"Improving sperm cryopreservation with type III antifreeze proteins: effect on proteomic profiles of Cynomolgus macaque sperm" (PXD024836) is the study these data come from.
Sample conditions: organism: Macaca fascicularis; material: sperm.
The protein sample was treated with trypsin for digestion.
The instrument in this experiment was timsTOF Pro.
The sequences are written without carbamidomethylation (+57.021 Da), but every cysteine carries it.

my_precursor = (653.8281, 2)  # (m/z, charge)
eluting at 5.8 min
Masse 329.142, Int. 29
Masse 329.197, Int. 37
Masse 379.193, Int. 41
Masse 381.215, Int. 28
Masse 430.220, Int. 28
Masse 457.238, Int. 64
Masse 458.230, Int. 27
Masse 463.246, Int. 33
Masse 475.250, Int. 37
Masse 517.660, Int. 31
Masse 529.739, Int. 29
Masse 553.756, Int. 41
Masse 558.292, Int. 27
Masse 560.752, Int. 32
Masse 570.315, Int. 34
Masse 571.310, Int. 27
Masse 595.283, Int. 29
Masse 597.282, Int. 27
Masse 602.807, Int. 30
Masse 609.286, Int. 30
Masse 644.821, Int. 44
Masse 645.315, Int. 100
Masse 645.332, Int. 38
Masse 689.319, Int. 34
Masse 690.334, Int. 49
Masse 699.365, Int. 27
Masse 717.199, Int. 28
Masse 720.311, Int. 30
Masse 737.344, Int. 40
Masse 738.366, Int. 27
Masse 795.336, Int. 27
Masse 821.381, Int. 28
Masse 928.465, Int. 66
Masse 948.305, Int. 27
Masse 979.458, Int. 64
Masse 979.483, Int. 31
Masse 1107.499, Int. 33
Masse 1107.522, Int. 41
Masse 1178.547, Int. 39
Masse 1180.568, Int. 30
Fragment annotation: 379.193: y3 | 609.286: y5 | 737.344: y6 | 979.458: y8 | 1107.522: y9 | 457.238: b4 | 570.315: b5 | 928.465: b8 | 720.311: y6-NH3 | 644.821: precursor-H2O(2+) | 645.315: precursor-NH3(2+) | 329.142: internal AQE
Best match: KAQELQTETMK
Estimated confidence: 0.99
Lower-ranked matches: none
Modifications: none
Formula: C54H95N15O20S
Theoretical neutral mass: 1305.6599 Da
Cleavages seen: 6 of 10
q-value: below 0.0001